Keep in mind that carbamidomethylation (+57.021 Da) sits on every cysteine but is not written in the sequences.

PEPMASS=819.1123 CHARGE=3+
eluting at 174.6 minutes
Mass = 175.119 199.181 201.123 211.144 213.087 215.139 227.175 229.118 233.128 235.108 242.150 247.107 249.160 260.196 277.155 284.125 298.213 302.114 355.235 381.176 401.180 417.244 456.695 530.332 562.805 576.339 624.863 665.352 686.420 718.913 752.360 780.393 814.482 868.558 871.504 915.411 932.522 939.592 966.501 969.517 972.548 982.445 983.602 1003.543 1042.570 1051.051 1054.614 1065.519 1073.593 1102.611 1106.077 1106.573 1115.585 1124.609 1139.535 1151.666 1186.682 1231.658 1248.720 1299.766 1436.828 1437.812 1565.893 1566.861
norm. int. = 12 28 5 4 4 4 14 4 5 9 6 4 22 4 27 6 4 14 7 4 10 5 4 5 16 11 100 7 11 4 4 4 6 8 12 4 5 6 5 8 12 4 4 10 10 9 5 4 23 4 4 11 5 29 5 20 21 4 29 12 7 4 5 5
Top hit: LLQYSDAVEHLLTTGQGVILER (very strong)
Modified residues: none | Calculated monoisotopic mass: 2454.3118 Da | Matched intensity: 32% | Bonds covered: 14 of 21 | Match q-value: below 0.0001 | Protein's organism: Danio rerio | Neutral mass: 2454.315 Da | Stretches of unproven order: S5-E9, G17-V18, L20-E21
Fragment assignments:
mz,ion
175.12,y1
417.24,y3
530.33,y4
686.42,y6
814.48,y7
871.50,y8
972.55,y9
1073.59,y10
1186.68,y11
1299.77,y12
1436.83,y13
718.91,y13 2+
969.52,y18 2+
1051.05,y19 2+
227.18,b2
355.24,b3
1106.08,y20-H2O 2+
1106.57,y20-NH3 2+
1139.54,b10-NH3
199.18,a2
Probable second peptide in the scan: YLLPPDAPELVLAVK/2 at m/z 819.48, with b2 277.16, y9 939.59, y10 1054.61, y11 1151.67, y12 1248.72

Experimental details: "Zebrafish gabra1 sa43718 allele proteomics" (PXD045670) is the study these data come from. The sample under study is from Danio rerio. Experimental condition: material: whole brain homogenate. The digest was prepared with trypsin. Measurements were performed with Q Exactive as the instrument.